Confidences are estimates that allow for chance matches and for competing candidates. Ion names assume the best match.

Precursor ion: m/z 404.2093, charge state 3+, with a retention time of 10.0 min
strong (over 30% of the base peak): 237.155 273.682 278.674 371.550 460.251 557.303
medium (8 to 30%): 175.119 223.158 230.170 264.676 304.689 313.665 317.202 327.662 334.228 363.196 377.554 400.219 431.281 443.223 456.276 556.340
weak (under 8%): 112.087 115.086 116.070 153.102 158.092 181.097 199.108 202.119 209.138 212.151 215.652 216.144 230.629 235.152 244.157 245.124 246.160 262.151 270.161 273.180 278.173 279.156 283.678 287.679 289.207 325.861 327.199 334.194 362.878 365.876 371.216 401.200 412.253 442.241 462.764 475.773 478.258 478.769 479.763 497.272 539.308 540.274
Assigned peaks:
  175.12 y1 +R
  262.15 y2 +S
  363.20 y3 +T
  460.25 y4 +P
  230.63 y4(2+)
  557.30 y5 +P
  279.16 y5(2+)
  317.20 b1 +(tmt)-S
  237.16 b2(2+) +R
  327.66 b3(2+) +T(ph)
  158.09 y1-17
  245.12 y2-17
  442.24 y4-18
  443.22 y4-17
  540.27 y5-17
  456.28 b2-17
  556.34 b3-98
  278.67 b3-98(2+)
  327.20 b4-98(2+)
  289.21 a1
  371.55 parent-98(3+)
  181.10 int. PT-18
  199.11 int. PT
  112.09 imm. R-17
  230.17 whole tag
Best match: (tmt)-SRT(ph)PPTSR, high
Modified residues: a TMT 6/10/11-plex tag on the N-terminus and phosphorylation on T3
Formula: C44[13C]4H85N15[15N]O18P
Calculated monoisotopic mass: 1209.6070 Da
Precursor error: -0.8 ppm
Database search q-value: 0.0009
Order taken from the database: none

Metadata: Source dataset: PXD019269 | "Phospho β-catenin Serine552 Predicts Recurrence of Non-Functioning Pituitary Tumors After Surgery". Source organism: Homo sapiens. Recorded for this sample: material: pituitary tumour tissue; clinical group: non-functioning pituitary tumour; extract: TiO2 phosphopeptide enrichment; tmt channels: non-invasive/non-recurrent (126), invasive (127, 129), recurrent (130); fraction: bRPLC fraction 3. Proteolysis: trypsin. Spectra from LTQ Orbitrap, fragmentation method HCD.